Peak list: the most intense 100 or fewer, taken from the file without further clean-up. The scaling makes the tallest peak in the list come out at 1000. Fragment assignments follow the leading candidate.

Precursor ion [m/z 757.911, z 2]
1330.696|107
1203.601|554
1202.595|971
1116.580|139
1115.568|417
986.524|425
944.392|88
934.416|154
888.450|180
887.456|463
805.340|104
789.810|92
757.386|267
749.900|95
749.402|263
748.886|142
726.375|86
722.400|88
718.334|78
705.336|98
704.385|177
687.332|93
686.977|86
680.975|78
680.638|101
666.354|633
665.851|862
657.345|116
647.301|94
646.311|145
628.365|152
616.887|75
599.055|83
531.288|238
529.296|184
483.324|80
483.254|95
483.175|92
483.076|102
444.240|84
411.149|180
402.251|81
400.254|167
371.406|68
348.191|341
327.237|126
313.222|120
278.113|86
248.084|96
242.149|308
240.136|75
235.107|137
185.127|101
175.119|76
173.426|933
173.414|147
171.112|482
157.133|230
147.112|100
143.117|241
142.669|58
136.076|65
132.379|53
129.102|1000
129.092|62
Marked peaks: 175.119 is y1 +R | 531.288 is y4 +ENL | 646.311 is y5 +D | 887.456 is y7 +QL | 986.524 is y8 +V | 1115.568 is y9 +E | 1202.595 is y10 +S | 1330.696 is y11 +K | 665.851 is y11^2+ | 722.400 is y12^2+ +L | 185.127 is b2 +AL | 313.222 is b3 +K | 400.254 is b4 +S | 529.296 is b5 +E | 628.365 is b6 +V | 157.133 is a2 | 749.402 is precursor-NH3^2+ | 242.149 is int. QL | 666.354 is y11^2+ 13C | 749.900 is precursor-NH3^2+ 13C | 1116.580 is y9 13C | 1203.601 is y10 13C
Likeliest peptide: ALKSEVQLDENLR [99%]
Modified residues: none
Calculated monoisotopic mass: 1513.8100 Da
Matched intensity: 49%
Protein: Aminoglycoside phosphotransferase family protein (WMQ36_26795, A0ABV1DDW3)
Taxon: Enterocloster hominis

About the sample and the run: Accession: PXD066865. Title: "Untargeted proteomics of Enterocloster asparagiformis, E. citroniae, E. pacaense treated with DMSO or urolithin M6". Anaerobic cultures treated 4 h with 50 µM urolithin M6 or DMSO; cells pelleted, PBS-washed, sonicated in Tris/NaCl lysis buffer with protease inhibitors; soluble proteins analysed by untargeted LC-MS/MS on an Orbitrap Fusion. Sample conditions: material: cell lysate; treatment: vehicle (DMSO); time: 4 h. The digesting enzyme was trypsin. Measurements were performed with Orbitrap Fusion as the instrument.